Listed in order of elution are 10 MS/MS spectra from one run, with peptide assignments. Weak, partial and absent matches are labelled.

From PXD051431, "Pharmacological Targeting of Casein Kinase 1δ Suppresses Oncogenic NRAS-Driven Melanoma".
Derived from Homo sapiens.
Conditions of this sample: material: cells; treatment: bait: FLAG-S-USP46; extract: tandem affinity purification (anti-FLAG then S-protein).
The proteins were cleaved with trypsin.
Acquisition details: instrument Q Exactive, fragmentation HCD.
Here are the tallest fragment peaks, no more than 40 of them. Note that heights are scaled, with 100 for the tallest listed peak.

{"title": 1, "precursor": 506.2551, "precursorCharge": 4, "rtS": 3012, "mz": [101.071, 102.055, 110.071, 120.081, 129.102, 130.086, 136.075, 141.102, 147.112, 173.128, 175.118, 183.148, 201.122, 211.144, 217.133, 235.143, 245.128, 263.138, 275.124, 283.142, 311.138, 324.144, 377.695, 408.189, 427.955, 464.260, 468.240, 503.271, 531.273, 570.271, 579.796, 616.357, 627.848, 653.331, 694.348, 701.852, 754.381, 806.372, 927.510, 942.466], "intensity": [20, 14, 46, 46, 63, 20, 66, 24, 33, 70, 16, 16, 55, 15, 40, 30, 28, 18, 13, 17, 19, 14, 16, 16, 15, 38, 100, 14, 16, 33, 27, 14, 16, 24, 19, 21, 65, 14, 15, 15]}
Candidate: SIIPGSAAYHN(deam)GHIQVNDK
Confidence: 30%
Not ruled out: SIIPGSAAYHNGHIQ(deam)VNDK, 10%; SIIPGSAAYHNGHIQVN(deam)DK, 5%; anything else, 55%
Assigned peaks, assuming the first:
101.07: Imm-Q
110.07: Imm-H
129.10: y1-H2O
130.09: y1-NH3
136.08: Imm-Y
147.11: y1
173.13: a2
201.12: b2
427.96: y16^4
570.27: y16^3
701.85: b14-NH3^2
806.37: y15^2

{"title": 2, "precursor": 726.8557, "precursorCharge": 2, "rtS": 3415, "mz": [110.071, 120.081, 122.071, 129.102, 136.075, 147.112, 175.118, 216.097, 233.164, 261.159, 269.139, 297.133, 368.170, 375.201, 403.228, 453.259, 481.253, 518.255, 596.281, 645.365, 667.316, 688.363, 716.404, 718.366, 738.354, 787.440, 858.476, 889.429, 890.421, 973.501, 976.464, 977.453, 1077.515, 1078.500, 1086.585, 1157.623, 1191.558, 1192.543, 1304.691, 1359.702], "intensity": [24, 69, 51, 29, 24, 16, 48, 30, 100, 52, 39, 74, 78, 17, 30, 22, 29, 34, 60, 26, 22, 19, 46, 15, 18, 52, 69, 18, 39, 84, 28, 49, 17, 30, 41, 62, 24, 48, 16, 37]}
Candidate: LFNTSSDAVN(deam)LDR
Confidence: 99%
Not ruled out: none
Modifications: deamidation on N10; Share of listed intensity explained: 34%; Cleavages seen: 8 of 12; Protein match: Ubiquitin carboxyl-terminal hydrolase 46 (USP46, P62068)
Assigned peaks:
120.08: Imm-F
175.12: y1
233.16: a2
261.16: b2
375.20: b3
403.23: y3
518.26: y4
688.36: y6
890.42: y8
977.45: y9
1078.50: y10
1192.54: y11

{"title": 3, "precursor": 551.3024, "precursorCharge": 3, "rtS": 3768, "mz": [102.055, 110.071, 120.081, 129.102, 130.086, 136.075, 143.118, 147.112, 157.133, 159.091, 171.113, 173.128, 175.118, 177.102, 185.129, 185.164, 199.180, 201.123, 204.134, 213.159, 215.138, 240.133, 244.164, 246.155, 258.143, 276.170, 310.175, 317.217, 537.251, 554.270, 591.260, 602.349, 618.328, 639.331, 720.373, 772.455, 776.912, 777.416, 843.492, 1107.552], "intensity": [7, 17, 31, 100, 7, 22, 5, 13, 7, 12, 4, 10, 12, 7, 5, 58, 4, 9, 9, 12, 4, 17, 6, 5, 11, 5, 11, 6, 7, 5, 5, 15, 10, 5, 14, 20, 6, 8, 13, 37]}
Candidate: VIGFKPEEIQ(deam)TVYK
Confidence: 95%
Not ruled out: none
Modifications: deamidation on Q10; Share of listed intensity explained: 67%; Cleavages seen: 7 of 13; Protein match: Unconventional myosin-Id (MYO1D, O94832)
Assigned peaks:
102.06: Imm-E
120.08: Imm-F
129.10: y1-H2O
130.09: y1-NH3
136.08: Imm-Y
143.12: internal IG-CO
147.11: y1
171.11: internal IG
173.13: internal TV-CO
185.16: a2
201.12: internal TV
213.16: b2
276.17: internal FK
310.18: y2
618.33: y10^2
639.33: y5
720.37: y12^2
776.91: y13^2
777.42: y13^2 13C
1107.55: y9

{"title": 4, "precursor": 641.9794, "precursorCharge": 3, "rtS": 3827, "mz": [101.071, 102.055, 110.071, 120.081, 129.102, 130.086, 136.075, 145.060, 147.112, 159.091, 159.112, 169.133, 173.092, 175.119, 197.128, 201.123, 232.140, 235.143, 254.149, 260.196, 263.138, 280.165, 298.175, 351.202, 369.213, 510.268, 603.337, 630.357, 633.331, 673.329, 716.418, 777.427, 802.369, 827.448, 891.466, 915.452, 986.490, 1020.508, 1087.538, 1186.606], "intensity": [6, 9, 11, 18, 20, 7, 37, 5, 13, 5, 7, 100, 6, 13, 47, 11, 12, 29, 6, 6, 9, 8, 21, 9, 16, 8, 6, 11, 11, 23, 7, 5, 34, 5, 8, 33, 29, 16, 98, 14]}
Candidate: GSDLKDM(ox)TSEQLDDILK
Confidence: 90%
Not ruled out: none
Modifications: oxidation on M7; Share of listed intensity explained: 12%; Cleavages seen: 5 of 16; Protein match: Sodium/potassium-transporting ATPase subunit alpha-1 (ATP1A1, P05023)
Assigned peaks:
101.07: Imm-Q
102.06: Imm-E
129.10: y1-H2O
130.09: y1-NH3
145.06: b2
147.11: y1
260.20: y2
603.34: y5
716.42: y6
827.45: y7-NH3

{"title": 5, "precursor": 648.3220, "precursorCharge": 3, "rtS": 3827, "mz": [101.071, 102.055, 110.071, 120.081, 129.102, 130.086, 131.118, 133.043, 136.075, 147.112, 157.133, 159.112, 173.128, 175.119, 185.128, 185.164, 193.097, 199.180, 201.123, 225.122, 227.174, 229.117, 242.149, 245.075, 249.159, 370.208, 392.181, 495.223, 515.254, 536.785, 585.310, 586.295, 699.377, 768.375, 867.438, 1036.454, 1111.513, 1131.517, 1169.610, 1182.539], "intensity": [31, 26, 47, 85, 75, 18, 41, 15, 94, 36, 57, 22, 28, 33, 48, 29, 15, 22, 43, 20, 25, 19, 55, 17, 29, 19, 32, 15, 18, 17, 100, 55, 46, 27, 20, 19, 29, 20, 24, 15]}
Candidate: KSESEVEEAAAIIAQRPD
Confidence: 90%
Not ruled out: none
Modifications: none; Share of listed intensity explained: 15%; Cleavages seen: 5 of 17; Protein match: Drebrin (DBN1, Q16643)
Assigned peaks:
101.07: Imm-Q
102.06: Imm-E
495.22: b9^2
515.25: y4
586.30: y5
699.38: y6
1131.52: b11

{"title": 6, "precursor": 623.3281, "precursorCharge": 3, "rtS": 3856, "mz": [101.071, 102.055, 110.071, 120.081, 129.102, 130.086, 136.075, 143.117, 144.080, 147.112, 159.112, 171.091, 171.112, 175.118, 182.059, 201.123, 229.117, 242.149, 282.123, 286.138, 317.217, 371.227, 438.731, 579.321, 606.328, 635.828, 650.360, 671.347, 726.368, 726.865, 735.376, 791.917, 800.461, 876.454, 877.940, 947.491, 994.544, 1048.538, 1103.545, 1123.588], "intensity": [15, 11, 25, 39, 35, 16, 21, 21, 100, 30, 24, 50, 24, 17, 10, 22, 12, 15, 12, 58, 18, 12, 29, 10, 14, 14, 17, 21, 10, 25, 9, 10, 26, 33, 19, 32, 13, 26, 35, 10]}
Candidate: IGDLQAFQ(deam)GHGAGNLAGLK
Confidence: 98%
Not ruled out: none
Modifications: deamidation on Q8; Share of listed intensity explained: 55%; Cleavages seen: 11 of 18; Protein match: Amino acid transporter heavy chain SLC3A2 (SLC3A2, P08195)
Assigned peaks:
101.07: Imm-Q
110.07: Imm-H
120.08: Imm-F
129.10: y1-H2O
130.09: y1-NH3
143.12: a2
147.11: y1
159.11: y3^2
171.11: b2
201.12: internal DL-CO
229.12: internal DL
242.15: internal LQ
286.14: b3
317.22: y3
371.23: y4-NH3
635.83: y13^2
671.35: y14^2
726.87: y15-NH3^2
735.38: y15^2
791.92: y16^2
800.46: y9
877.94: y18^2
994.54: y11
1123.59: y12

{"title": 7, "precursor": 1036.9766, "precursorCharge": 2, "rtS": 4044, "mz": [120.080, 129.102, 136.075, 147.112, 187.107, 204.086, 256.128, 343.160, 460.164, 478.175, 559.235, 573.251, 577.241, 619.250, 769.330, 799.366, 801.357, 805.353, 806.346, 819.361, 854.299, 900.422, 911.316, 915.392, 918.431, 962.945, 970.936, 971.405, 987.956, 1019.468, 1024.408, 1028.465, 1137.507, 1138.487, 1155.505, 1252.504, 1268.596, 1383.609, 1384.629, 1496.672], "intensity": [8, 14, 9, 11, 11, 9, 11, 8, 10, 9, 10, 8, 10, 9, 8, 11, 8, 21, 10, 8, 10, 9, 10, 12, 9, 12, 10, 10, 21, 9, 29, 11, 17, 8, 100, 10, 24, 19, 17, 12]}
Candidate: VSSSSELDLPSGDHC(cam)EAGLL
Confidence: 90%
Not ruled out: none
Modifications: carbamidomethylation on C15; Share of listed intensity explained: 52%; Cleavages seen: 8 of 19; Protein match: Unconventional myosin-XVIIIa (MYO18A, Q92614)
Assigned peaks:
187.11: b2
256.13: b3-H2O
343.16: b4-H2O
559.24: b6-H2O
577.24: b6
799.37: y7
805.35: b8
900.42: y17^2
918.43: b9
971.41: y9
1028.47: precursor-NH3^2
1137.51: y11-H2O
1155.51: y11
1268.60: y12
1383.61: y13
1496.67: y14

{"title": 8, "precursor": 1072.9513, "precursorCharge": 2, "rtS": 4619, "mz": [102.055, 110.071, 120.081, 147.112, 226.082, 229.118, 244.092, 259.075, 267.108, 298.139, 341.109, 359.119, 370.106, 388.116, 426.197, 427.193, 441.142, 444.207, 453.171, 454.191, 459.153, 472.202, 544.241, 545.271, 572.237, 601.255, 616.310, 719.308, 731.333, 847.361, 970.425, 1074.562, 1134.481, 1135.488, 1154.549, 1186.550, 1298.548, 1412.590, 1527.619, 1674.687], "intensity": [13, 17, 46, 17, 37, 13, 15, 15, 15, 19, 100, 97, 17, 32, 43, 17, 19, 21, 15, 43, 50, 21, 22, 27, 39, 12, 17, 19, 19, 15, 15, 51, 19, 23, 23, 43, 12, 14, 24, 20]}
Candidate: ENDLFDNYM(ox)QQDAHEFL
Confidence: 90%
Not ruled out: none
Modifications: oxidation on M9; Share of listed intensity explained: 53%; Cleavages seen: 7 of 16; Protein match: Ubiquitin carboxyl-terminal hydrolase 46 (USP46, P62068)
Assigned peaks:
102.06: a1
110.07: Imm-H
120.08: Imm-F
226.08: b2-H2O
229.12: internal DL
244.09: b2
267.11: internal HE
341.11: b3-H2O
359.12: b3
444.21: a4
453.17: internal DAHE
454.19: b4-H2O
472.20: b4
545.27: y4
601.26: b5-H2O
616.31: y5
731.33: y6
970.43: y8-NH3
1134.48: y9
1135.49: y9 13C

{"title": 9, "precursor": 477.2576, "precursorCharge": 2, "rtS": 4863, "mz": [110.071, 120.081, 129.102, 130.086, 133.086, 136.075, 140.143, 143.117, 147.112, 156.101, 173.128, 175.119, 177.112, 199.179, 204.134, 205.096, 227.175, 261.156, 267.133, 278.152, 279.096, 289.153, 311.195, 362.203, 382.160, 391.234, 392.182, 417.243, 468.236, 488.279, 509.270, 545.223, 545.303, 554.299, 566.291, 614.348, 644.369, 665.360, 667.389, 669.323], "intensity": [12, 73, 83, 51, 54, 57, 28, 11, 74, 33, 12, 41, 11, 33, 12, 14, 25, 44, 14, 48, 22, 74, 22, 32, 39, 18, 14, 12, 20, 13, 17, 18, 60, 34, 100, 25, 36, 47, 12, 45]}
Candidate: (fo)-FLVGFTNK
Confidence: 80%
Not ruled out: anything else, 20%
Assigned peaks:
120.08: Imm-F
129.10: y1-H2O
130.09: y1-NH3
147.11: y1
261.16: y2
289.15: b2
362.20: y3
509.27: y4
566.29: y5
665.36: y6

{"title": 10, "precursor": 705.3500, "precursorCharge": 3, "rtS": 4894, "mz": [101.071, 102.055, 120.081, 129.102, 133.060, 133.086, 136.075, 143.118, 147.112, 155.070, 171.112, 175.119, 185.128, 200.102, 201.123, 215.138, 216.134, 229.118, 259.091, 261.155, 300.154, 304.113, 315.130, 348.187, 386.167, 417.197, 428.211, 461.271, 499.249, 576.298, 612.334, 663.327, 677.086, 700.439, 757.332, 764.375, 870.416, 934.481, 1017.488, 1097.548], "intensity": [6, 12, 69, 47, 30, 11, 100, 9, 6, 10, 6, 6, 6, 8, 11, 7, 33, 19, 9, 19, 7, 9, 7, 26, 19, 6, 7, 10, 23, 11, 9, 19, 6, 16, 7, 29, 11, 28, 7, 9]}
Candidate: IDAQAIEEFYGLTSDISKN
Confidence: 99%
Not ruled out: none
Modifications: none; Share of listed intensity explained: 84%; Cleavages seen: 15 of 18
Assigned peaks:
101.07: Imm-Q
102.06: Imm-E
120.08: Imm-F
133.06: y1
136.08: Imm-Y
143.12: internal GL-CO
171.11: internal GL
185.13: internal AI
200.10: internal AQ
201.12: a2
215.14: internal LT
216.13: internal SK
229.12: b2
259.09: internal EE
261.16: y2
300.15: b3
304.11: internal TSD
315.13: internal DAQ
348.19: y3
386.17: internal DAQA
417.20: internal LTSD
428.21: b4
461.27: y4
499.25: b5
576.30: y5
612.33: b6
663.33: y6
764.38: y7
870.42: b8
934.48: y9
1017.49: b9
1097.55: y10